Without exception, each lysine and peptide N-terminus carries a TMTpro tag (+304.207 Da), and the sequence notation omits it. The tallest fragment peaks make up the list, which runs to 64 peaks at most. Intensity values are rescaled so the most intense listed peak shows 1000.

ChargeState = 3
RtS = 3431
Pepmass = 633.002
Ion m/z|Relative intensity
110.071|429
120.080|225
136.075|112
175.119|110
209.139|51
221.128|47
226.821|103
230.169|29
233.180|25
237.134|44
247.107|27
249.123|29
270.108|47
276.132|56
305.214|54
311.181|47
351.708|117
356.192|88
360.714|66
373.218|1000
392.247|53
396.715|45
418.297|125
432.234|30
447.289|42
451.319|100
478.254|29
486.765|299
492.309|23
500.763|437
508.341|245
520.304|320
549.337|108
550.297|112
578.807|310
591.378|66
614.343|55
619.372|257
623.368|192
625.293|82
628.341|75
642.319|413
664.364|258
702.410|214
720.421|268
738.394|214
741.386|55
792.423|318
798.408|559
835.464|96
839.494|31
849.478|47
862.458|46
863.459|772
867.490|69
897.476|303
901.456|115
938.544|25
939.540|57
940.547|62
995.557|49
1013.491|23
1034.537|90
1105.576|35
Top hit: LMDQAHVGVPGDPTR
Posterior probability: 99%
Mods: only the fixed ones; Formula: C75[13C]7H134N22[15N]2O25S; Monoisotopic mass: 1895.9848 Da; Explained intensity: 61%; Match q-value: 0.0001; Protein: Putative Flp pilus-assembly TadG-like N-terminal domain-containing protein (Bd0148, Q6MRD9); Species: Bdellovibrio bacteriovorus
Interpreted peaks: 373.218 y3, 863.459 b5, 798.408 y8, 500.763 b6^2, 110.071 imm(H), 642.319 y6, 792.423 b4, 578.807 b8^2, 897.476 y9, 664.364 b3, 418.297 b1, 550.297 b7^2, 175.119 y1, 549.337 b2, 835.464 a5, 1034.537 y10, 356.192 y3-17, 625.293 y6-17, 628.341 b9^2, 741.386 y7, 305.214 tag ion, 209.139 int HV-28, 270.108 int PGD, 237.134 int HV, 1105.576 y11

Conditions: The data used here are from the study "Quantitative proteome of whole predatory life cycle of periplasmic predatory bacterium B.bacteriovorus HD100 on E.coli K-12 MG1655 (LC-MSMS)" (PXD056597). Sampled organism(s): Bdellovibrio bacteriovorus HD100. Sample conditions: strain: HD100 and K-12 MG1655; material: cell pellet; genotype: wild type; medium: Ca/HEPES buffer. The protein sample was treated with trypsin for digestion. Which instrument? Orbitrap Fusion Lumos.